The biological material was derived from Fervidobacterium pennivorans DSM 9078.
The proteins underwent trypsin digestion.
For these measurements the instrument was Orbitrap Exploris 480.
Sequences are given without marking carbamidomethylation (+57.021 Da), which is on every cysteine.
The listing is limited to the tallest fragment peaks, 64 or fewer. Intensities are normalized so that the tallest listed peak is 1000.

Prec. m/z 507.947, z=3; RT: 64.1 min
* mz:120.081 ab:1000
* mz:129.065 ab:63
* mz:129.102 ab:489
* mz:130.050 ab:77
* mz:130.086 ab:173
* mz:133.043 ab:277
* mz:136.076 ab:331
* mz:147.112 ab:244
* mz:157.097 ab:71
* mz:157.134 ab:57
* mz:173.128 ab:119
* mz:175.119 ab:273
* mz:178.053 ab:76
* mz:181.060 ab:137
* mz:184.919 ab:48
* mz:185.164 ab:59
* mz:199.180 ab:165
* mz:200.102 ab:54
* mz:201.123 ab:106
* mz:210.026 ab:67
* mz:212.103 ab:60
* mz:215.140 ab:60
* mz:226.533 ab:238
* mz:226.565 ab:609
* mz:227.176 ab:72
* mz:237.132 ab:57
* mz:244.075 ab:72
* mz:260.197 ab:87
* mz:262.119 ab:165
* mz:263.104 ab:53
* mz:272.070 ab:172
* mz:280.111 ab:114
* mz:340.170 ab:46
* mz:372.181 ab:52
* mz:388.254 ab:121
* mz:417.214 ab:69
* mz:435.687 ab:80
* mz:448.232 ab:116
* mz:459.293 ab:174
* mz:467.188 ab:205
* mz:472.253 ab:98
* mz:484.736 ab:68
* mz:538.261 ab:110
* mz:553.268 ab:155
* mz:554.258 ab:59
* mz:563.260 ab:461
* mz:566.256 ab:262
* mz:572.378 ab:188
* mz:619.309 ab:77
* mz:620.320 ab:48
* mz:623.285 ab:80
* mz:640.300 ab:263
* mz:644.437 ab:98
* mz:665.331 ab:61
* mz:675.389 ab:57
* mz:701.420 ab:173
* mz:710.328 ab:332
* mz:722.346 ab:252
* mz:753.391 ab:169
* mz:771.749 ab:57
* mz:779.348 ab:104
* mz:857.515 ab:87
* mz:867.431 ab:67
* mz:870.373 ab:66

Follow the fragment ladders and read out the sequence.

The precursor ion at m/z 507.947 carries charge 3+, so its neutral mass is 1520.819 Da.

From a start of water plus a proton (19.018), the y ions read from the C-terminal end:
y1 147.112: +128.094 = K
y2 260.197: +113.085 = L/I
y(n) 388.254: +128.057 = a gap, perhaps Q, or A + G
y(n) 459.293: +71.039 = A
y(n) 572.378: +113.085 = L/I
y(n) 701.420: +129.042 = E
y(n) 857.515: +156.095 = a gap, perhaps R, or G + V
The last y ion falls 664.31 short of MH+, which corresponds to unidentified residues

Reading from the N-terminal end, the b series starts at a proton (1.007):
b2 237.132: +236.125 = a gap, perhaps H + V
b4 467.188: +230.056 = a mass that would fit D + D
b5 566.256: +99.068 = V
b6 665.331: +99.075 = V
b7 722.346: +57.015 = G

The complement of y 701.420 lies 99.07 from b 722.346: V

Putting the steps together: <236.125><230.056>VVGVELA<128.057>LK. This is not a full sequence. Leu and Ile weigh the same, so both are written L.

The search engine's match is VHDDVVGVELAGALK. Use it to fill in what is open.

VH accounts for the 236.125 gap (calc. 236.127).
DD accounts for the 230.056 gap (calc. 230.054).
GA accounts for the 128.057 gap (calc. 128.059).
Peptide mass: 1520.820 Da (calculated).

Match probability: 0.99
Fragment annotation: 147.112 y1, 260.197 y2, 388.254 y4, 459.293 y5, 572.378 y6, 701.420 y7, 857.515 y9, 237.132 b2, 467.188 b4, 566.256 b5, 665.331 b6, 722.346 b7, 129.102 y1-H2O, 130.086 y1-NH3, 538.261 a5, 200.102 internal AGA